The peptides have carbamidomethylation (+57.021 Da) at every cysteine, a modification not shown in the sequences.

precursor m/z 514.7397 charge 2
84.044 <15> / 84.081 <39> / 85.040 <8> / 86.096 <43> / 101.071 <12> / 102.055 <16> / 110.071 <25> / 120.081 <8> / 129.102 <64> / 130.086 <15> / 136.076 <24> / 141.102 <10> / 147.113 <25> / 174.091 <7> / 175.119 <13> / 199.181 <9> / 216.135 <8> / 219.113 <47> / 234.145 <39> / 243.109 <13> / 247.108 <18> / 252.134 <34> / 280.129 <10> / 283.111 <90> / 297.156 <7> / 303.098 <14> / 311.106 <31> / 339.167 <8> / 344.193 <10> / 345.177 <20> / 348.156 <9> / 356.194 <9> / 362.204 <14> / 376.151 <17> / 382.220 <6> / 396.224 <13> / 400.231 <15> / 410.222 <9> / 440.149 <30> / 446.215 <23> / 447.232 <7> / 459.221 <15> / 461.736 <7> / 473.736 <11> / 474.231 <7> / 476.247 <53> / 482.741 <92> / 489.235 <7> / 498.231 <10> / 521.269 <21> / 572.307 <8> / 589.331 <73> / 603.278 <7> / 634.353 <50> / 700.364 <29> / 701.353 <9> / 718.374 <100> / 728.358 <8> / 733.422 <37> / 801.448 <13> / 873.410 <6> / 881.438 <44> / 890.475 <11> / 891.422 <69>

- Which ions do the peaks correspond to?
  84.04 (imm. E-H2O) | 84.08 (imm. K-NH3) | 86.10 (imm. L/I) | 101.07 (imm. Q) | 102.06 (imm. E) | 129.10 (y1-H2O) | 130.09 (y1-NH3) | 136.08 (imm. Y) | 147.11 (y1) | 216.14 (y2-H2O) | 234.15 (y2) | 243.11 (internal NQ) | 247.11 (b2-CH4SO) | 283.11 (a2) | 311.11 (b2) | 344.19 (y3-H2O) | 345.18 (y3-NH3) | 356.19 (internal LNQ) | 362.20 (y3) | 376.15 (b3-CH4SO) | 440.15 (b3) | 459.22 (y4-NH3) | 476.25 (y4) | 482.74 (precursor-CH4SO²⁺) | 489.24 (b4-CH4SO) | 572.31 (y5-NH3) | 589.33 (y5) | 603.28 (b5-CH4SO) | 700.36 (y6-H2O) | 701.35 (y6-NH3) | 718.37 (y6) | 881.44 (y7)

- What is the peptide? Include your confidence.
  {"M[+15.9949]YELNQSK": "99%"}

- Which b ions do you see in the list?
  b2 and b3.

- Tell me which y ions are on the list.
  y1, y2, y3, y4, y5, y6 and y7.